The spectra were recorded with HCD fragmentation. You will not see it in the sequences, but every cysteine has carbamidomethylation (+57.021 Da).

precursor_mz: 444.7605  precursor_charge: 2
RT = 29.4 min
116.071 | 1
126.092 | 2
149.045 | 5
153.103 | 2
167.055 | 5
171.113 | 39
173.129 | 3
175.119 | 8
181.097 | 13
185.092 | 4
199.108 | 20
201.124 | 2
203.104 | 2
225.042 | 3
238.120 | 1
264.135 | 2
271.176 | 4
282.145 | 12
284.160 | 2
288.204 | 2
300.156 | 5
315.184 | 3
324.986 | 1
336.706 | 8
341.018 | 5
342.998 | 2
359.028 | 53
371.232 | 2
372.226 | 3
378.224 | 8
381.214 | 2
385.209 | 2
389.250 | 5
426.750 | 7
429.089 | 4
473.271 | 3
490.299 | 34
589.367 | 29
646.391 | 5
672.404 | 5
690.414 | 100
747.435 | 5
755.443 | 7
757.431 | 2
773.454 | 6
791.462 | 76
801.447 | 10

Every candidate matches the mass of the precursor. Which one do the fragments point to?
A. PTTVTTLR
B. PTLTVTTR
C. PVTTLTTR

A, i.e. PTTVTTLR. Looking at matched b and y ions, we get 9 for A, 4 for B and 3 for C.

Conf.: 99%
Peaks accounted for: 171.113 a2, 173.129 internal-TV-CO, 175.119 y1, 181.097 b2-H2O, 185.092 internal-TT-H2O, 199.108 b2, 201.124 internal-TV, 203.104 internal-TT, 271.176 y2-NH3, 282.145 b3-H2O, 288.204 y2, 300.156 b3, 336.706 y6-H2O^2+, 372.226 y3-NH3, 381.214 b4-H2O, 389.250 y3, 473.271 y4-NH3, 490.299 y4, 589.367 y5, 672.404 y6-H2O, 690.414 y6, 773.454 y7-H2O, 791.462 y7